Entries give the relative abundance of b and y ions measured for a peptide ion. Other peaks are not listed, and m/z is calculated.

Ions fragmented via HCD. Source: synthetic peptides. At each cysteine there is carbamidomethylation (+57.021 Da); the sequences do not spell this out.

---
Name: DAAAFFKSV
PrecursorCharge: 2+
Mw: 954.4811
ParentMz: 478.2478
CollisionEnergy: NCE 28
mz: [118.086, 187.071, 205.118, 258.108, 314.179, 329.146, 333.213, 349.697, 385.216, 476.214, 480.282, 623.282, 627.350, 698.387, 769.424, 838.409]
abundance: [4, 100, 10, 73, 9, 21, 31, 2, 2, 5, 31, 2, 53, 47, 35, 5]
annotation: ["y1", "b2", "y2", "b3", "y5(2+)", "b4", "y3", "y6(2+)", "y7(2+)", "b5", "y4", "b6", "y5", "y6", "y7", "b8"]

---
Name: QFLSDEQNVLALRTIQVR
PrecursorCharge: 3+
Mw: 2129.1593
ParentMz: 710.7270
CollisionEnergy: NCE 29
mz: [175.119, 276.134, 389.218, 443.285, 478.804, 535.346, 584.880, 641.901, 705.931, 770.452, 827.965, 871.481, 928.023, 1001.558]
abundance: [10, 10, 6, 2, 6, 10, 5, 13, 18, 33, 42, 100, 65, 6]
annotation: ["y1", "b2", "b3", "y7(2+)", "y8(2+)", "y9(2+)", "y10(2+)", "y11(2+)", "y12(2+)", "y13(2+)", "y14(2+)", "y15(2+)", "y16(2+)", "y17(2+)"]

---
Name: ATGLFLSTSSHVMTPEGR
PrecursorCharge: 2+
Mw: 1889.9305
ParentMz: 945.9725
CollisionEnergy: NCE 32
mz: [173.092, 175.119, 230.114, 232.140, 343.198, 361.183, 458.236, 490.266, 507.245, 550.761, 559.283, 601.285, 603.350, 644.801, 690.324, 701.343, 765.885, 774.877, 789.392, 831.419, 859.930, 910.454, 926.451, 1013.483, 1100.515, 1102.553, 1201.563, 1288.595, 1332.662, 1401.679, 1433.709, 1530.762, 1548.748, 1659.805, 1661.832, 1718.853]
abundance: [7, 8, 17, 41, 37, 3, 100, 23, 2, 3, 53, 5, 9, 20, 63, 19, 4, 23, 38, 7, 10, 5, 36, 31, 43, 15, 54, 98, 8, 47, 7, 2, 28, 1, 1, 2]
annotation: ["b2", "y1", "b3", "y2", "b4", "y3", "y4", "b5", "y9(2+)", "y10(2+)", "y5", "y11(2+)", "b6", "y12(2+)", "y6", "y13(2+)", "b15(2+)", "y14(2+)", "y7", "y15(2+)", "y16(2+)", "y17(2+)", "y8", "y9", "y10", "b11", "y11", "y12", "b13", "y13", "b14", "b15", "y14", "b16", "y15", "y16"]

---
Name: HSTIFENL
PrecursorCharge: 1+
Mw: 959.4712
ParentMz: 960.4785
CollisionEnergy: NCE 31
mz: [225.098, 326.146, 439.230, 586.298, 715.341, 829.384]
abundance: [67, 43, 100, 36, 75, 36]
annotation: ["b2", "b3", "b4", "b5", "b6", "b7"]

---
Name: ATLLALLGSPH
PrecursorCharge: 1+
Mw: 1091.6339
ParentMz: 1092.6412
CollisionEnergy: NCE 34
mz: [156.077, 173.092, 253.130, 286.176, 340.162, 397.183, 399.260, 470.297, 510.267, 583.381, 623.351, 694.388, 696.465, 753.487, 807.472, 840.519]
abundance: [44, 2, 100, 14, 11, 31, 28, 46, 25, 21, 12, 6, 4, 3, 2, 2]
annotation: ["y1", "b2", "y2", "b3", "y3", "y4", "b4", "b5", "y5", "b6", "y6", "y7", "b7", "b8", "y8", "b9"]

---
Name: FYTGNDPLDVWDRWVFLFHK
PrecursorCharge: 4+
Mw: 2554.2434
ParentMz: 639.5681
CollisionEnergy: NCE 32
mz: [147.113, 284.172, 311.139, 346.200, 412.187, 431.240, 469.208, 544.324, 566.824, 583.251, 619.998, 624.338, 658.340, 691.393, 698.278, 715.362, 717.378, 749.044, 766.912, 795.331, 824.425, 880.967, 908.415, 929.494, 976.540, 987.007, 1023.442, 1044.029, 1072.539, 1132.641]
abundance: [9, 32, 25, 3, 10, 17, 2, 9, 12, 6, 16, 10, 3, 20, 39, 2, 49, 2, 35, 7, 100, 19, 2, 44, 2, 6, 3, 3, 6, 1]
annotation: ["y1", "y2", "b2", "y5(2+)", "b3", "y3", "b4", "y4", "y8(2+)", "b5", "y14(3+)", "y9(2+)", "y15(3+)", "y5", "b6", "y17(3+)", "y10(2+)", "y18(3+)", "y11(2+)", "b7", "y12(2+)", "y13(2+)", "b8", "y14(2+)", "y7", "y15(2+)", "b9", "y16(2+)", "y17(2+)", "y8"]

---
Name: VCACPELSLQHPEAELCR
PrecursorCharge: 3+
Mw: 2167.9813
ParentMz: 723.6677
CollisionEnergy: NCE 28
mz: [175.119, 260.106, 331.143, 437.708, 448.234, 491.174, 506.237, 648.313, 670.325, 726.867, 791.388, 839.914, 874.409, 919.930, 955.448, 1011.468, 1035.464, 1139.526, 1252.610, 1339.642, 1452.726]
abundance: [4, 26, 14, 1, 3, 6, 3, 4, 8, 6, 3, 100, 26, 28, 40, 9, 5, 5, 2, 4, 1]
annotation: ["y1", "b2", "b3", "y7(2+)", "y3", "b4", "y8(2+)", "y5", "y11(2+)", "y12(2+)", "y13(2+)", "y14(2+)", "y7", "y15(2+)", "y16(2+)", "y8", "y17(2+)", "y9", "y10", "y11", "y12"]

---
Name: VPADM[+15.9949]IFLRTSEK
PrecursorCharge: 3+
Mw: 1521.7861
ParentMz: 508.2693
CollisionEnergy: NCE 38
mz: [147.113, 197.128, 276.155, 363.187, 383.193, 440.748, 464.235, 497.290, 570.808, 620.336, 628.321, 663.840, 712.366, 733.420, 880.489, 993.573, 1140.608]
abundance: [38, 10, 8, 4, 3, 8, 10, 8, 18, 28, 22, 36, 15, 38, 100, 37, 3]
annotation: ["y1", "b2", "y2", "y3", "b4", "y7(2+)", "y4", "y8(2+)", "y9(2+)", "y5", "y10(2+)", "y11(2+)", "y12(2+)", "y6", "y7", "y8", "y9"]

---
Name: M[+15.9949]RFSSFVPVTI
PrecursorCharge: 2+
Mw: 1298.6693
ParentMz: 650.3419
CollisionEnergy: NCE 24
mz: [132.102, 233.150, 429.271, 436.210, 484.737, 528.339, 534.271, 584.795, 772.345, 871.413, 1067.534, 1168.582]
abundance: [3, 35, 54, 5, 16, 3, 8, 17, 6, 100, 32, 3]
annotation: ["y1", "y2", "y4", "b7(2+)", "b8(2+)", "y5", "b9(2+)", "b10(2+)", "b6", "b7", "b9", "b10"]

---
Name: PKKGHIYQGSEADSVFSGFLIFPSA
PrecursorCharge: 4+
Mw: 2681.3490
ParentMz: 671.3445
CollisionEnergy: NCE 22
mz: [274.140, 421.208, 500.248, 533.271, 534.292, 582.293, 611.304, 630.311, 647.376, 706.352, 717.029, 749.868, 754.723, 794.445, 799.402, 803.746, 851.466, 872.936, 916.452, 938.498, 944.963, 1018.497, 1075.039, 1085.567, 1131.581]
abundance: [62, 37, 11, 14, 6, 14, 21, 5, 9, 8, 11, 42, 10, 5, 100, 9, 8, 28, 4, 7, 12, 17, 15, 13, 19]
annotation: ["y3", "y4", "b14(3+)", "b15(3+)", "y5", "b16(3+)", "b17(3+)", "b18(3+)", "y6", "b13(2+)", "b20(3+)", "b14(2+)", "b21(3+)", "y7", "b15(2+)", "b22(3+)", "y8", "b16(2+)", "b17(2+)", "y9", "b18(2+)", "b19(2+)", "b20(2+)", "y10", "b21(2+)"]

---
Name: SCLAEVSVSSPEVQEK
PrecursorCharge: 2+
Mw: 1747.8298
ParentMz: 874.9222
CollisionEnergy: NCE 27
mz: [248.070, 361.154, 404.214, 432.191, 503.282, 561.234, 660.302, 729.378, 747.334, 816.410, 903.442, 1002.510, 1089.542, 1188.611, 1317.653, 1388.690, 1501.774]
abundance: [31, 31, 11, 22, 9, 21, 17, 35, 7, 30, 75, 21, 100, 50, 29, 26, 7]
annotation: ["b2", "b3", "y3", "b4", "y4", "b5", "b6", "y6", "b7", "y7", "y8", "y9", "y10", "y11", "y12", "y13", "y14"]